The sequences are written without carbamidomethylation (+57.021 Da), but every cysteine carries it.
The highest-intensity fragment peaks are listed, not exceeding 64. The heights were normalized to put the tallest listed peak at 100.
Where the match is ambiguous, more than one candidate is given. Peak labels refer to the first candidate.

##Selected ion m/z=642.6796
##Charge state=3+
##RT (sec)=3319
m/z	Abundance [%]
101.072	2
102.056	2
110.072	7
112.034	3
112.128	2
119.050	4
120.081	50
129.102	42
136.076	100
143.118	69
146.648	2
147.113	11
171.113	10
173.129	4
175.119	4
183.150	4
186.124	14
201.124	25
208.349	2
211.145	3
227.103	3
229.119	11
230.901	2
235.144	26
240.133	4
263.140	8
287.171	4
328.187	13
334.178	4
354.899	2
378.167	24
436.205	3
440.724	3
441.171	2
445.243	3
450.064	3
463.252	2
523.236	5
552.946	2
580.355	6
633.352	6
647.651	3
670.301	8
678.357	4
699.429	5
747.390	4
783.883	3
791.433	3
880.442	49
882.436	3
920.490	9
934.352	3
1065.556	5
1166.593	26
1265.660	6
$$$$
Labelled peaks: 147.11 -> y1, 436.21 -> y4, 523.24 -> y5, 670.30 -> y6, 880.44 -> y8, 440.72 -> y8²⁺, 1065.56 -> y10, 1166.59 -> y11, 1265.66 -> y12, 633.35 -> y12²⁺, 747.39 -> y14²⁺, 171.11 -> b2, 334.18 -> b3, 129.10 -> y1-H2O, 143.12 -> a2, 173.13 -> internal VT-CO, 183.15 -> internal PL-CO, 186.12 -> internal GK, 201.12 -> internal VT, 211.15 -> internal PL, 229.12 -> internal DI, 235.14 -> internal YV-CO, 263.14 -> internal YV, 287.17 -> internal TGK, 328.19 -> internal VDI, 378.17 -> internal YVD, 445.24 -> internal PLFS, 120.08 -> imm(F), 136.08 -> imm(Y)
Best candidate: GIYVDIVTGKPLFSSSDK (confidence 99%)
Matched intensity: 86%; Cleavages seen: 11 of 17; Precursor neutral mass: 1925.017 Da; Residues whose order the peaks leave open: G1-I2, D5-I6, G9-K10, P11-L12, S15-D17

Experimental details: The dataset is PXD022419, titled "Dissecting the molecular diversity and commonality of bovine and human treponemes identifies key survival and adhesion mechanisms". Enzymatic digestion was performed using trypsin. The mass spectrometer was Q Exactive.